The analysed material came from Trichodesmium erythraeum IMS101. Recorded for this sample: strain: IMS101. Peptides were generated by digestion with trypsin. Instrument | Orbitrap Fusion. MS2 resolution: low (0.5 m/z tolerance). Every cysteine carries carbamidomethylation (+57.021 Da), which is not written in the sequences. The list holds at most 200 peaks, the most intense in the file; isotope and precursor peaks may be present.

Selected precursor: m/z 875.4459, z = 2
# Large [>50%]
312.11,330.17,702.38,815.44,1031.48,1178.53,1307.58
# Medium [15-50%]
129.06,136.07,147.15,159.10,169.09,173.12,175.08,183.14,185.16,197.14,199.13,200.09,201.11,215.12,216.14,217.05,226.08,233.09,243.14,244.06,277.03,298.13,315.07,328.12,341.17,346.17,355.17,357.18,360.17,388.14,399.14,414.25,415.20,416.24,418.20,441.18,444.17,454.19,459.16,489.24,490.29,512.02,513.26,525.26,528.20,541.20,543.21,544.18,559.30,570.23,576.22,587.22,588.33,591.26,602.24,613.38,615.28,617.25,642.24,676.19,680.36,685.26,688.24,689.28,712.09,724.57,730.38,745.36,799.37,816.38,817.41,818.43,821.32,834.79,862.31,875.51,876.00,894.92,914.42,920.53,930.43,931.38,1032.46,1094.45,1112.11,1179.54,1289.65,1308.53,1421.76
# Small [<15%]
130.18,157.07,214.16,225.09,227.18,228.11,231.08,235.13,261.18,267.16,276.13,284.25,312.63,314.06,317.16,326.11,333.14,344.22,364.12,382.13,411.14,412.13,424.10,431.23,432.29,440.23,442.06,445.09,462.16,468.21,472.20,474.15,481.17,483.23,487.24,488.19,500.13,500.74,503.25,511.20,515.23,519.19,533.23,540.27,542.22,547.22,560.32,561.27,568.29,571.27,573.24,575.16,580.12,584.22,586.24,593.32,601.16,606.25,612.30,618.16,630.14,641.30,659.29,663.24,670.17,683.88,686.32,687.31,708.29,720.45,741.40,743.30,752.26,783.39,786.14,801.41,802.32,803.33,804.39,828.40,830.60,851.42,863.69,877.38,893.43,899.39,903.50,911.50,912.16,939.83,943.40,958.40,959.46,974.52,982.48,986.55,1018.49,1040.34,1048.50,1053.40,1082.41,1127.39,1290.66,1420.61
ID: LSEIEFTDINVAGWR
Probability correct: 99%
Alternatives: none
Chemical formula: C79H120N20O25
Calculated mass: 1748.8733 Da
Mass error: +2.2 ppm
Explained intensity: 29%
Protein's organism: Trichodesmium erythraeum
Neutral mass: 1748.877 Da
Residues whose order the peaks leave open: L1-S2, G13-W14
Assigned peaks: 1031.48 [y9], 1178.53 [y10], 815.44 [y7], 1307.58 [y11], 312.11 [b3-H2O], 330.17 [b3], 702.38 [y6], 1308.53 [y11 M+1], 816.38 [y7 M+1], 1179.54 [y10 M+1], 489.24 [y4], 1032.46 [y9 M+1], 930.43 [y8], 175.08 [y1], 183.14 [b2-H2O], 415.20 [a4], 201.11 [b2], 418.20 [y3], 490.29 [y4 M+1], 159.10 [immonium W], 931.38 [y8 M+1], 588.33 [y5], 173.12 [a2], 472.20 [y4-NH3], 1048.50 [b9], 157.07 [y1-H2O], 1420.61 [y12]